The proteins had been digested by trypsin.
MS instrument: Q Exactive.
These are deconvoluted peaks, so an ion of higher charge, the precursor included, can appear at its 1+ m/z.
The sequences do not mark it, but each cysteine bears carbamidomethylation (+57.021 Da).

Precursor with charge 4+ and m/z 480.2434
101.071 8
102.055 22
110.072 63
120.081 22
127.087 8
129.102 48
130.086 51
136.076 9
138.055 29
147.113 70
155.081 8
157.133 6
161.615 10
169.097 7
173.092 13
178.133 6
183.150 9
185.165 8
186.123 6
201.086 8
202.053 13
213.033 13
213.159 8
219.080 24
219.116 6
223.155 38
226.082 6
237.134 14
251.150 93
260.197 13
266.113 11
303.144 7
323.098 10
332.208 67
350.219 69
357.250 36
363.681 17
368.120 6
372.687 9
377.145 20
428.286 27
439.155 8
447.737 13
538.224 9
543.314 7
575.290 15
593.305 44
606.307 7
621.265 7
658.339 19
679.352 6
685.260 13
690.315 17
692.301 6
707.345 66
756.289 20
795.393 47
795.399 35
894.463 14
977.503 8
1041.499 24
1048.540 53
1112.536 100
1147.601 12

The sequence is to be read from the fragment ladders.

For precursor m/z 480.2434 and charge 4+: neutral mass 1916.944 Da.

y ions: C-terminus first, starting mass water plus a proton (19.018):
y1 147.113: +128.095 = K
y2 260.197: +113.084 = L/I
y3 357.250: +97.053 = P
y4 428.286: +71.036 = A
y5 543.314: +115.028 = D
y6 658.339: +115.025 = D
y7 795.399: +137.060 = H
y8 894.463: +99.064 = V
y9 1041.499: +147.036 = M(+15.99)
y10 1112.536: +71.037 = A
The gap from the last y ion to the whole peptide (MH+) is 805.42, which corresponds to a gap (residues unknown)

Reading the b ions from the N-terminus, with a proton (1.007) as the start:
b2 251.150: +250.143 = a mass that would fit H + L/I
b3 350.219: +99.069 = V
b5 593.305: +243.086 = a mass that would fit D + Q, or E + N, or G + W
b6 707.345: +114.040 = N

The complement of y 1112.536 lies 99.08 from b 707.345: V

What the steps support is (250.143 Da)V(243.086 Da)NVAM[+15.9949]VHDDAPLK; they leave the rest open. L = Leu or Ile.

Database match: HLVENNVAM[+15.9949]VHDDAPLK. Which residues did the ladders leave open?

HL weighs 250.143, for the gap of 250.143.
EN weighs 243.086, for the gap of 243.086.
Calculated mass 1916.941 Da; observed 1916.944 Da.

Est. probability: 99%
Interpreted peaks:
  102.055 immonium E
  110.072 immonium H
  129.102 y1-H2O
  130.086 y1-NH3
  147.113 y1
  169.097 AP internal
  185.165 LV-CO internal
  213.159 LV internal
  219.080 AM[+15.9949] internal
  223.155 a2
  237.134 VH internal
  251.150 b2
  260.197 y2
  332.208 b3-H2O
  350.219 b3
  357.250 y3
  368.120 HDD internal
  428.286 y4
  439.155 HDDA internal
  447.737 y8^2+
  543.314 y5
  575.290 b5-H2O
  593.305 b5
  606.307 y11^2+
  658.339 y6
  679.352 a6
  690.315 b6-NH3
  707.345 b6
  795.399 y7
  894.463 y8
  977.503 y9-CH4SO
  1041.499 y9
  1048.540 y10-CH4SO
  1112.536 y10